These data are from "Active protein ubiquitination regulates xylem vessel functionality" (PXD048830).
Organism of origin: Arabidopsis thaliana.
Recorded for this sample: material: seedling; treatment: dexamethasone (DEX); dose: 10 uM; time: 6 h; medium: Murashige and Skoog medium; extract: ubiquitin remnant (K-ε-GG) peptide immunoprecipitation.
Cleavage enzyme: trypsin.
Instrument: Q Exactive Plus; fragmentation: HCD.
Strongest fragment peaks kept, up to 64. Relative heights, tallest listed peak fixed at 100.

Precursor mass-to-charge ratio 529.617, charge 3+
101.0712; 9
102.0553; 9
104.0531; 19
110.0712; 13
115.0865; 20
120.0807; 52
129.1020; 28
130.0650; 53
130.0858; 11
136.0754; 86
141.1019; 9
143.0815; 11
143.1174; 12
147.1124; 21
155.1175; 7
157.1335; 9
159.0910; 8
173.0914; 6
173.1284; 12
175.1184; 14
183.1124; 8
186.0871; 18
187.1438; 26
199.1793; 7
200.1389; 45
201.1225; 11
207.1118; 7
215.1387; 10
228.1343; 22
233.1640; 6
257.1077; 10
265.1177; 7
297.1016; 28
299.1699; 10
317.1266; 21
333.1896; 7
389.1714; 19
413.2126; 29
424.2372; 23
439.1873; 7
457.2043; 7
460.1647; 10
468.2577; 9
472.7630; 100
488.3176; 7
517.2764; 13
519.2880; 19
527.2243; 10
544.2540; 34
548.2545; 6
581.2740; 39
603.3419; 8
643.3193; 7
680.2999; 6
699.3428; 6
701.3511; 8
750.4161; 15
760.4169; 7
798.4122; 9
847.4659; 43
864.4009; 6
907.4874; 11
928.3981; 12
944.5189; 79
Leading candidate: NIANMVPPFDK[+114.0429]VK (99%)
Theoretical neutral mass: 1585.8286 Da
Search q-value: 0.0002
Neutral mass: 1585.829 Da
Stretches of unproven order: N1-I2, K11-V12
Explained peaks:
ion	m/z
y(7)(2+)	472.76
y(7)	944.52
immonium F	120.08
a(2)	200.14
y(6)	847.47
b(5)	544.25
b(4)	413.21
y(1)-H2O	129.10
y(6)(2+)	424.24
b(2)	228.13
y(1)	147.11
internal-ANM	317.13
immonium M	104.05
internal-AN	186.09
y(5)	750.42
y(1)-NH3	130.09
b(3)	299.17
b(5)-NH3	527.22
internal-PPFDK[+114.0429]V	798.41
y(4)	603.34
internal-PPFD	457.20
b(6)	643.32
y(3)	488.32
internal-PPFDK[+114.0429]	699.34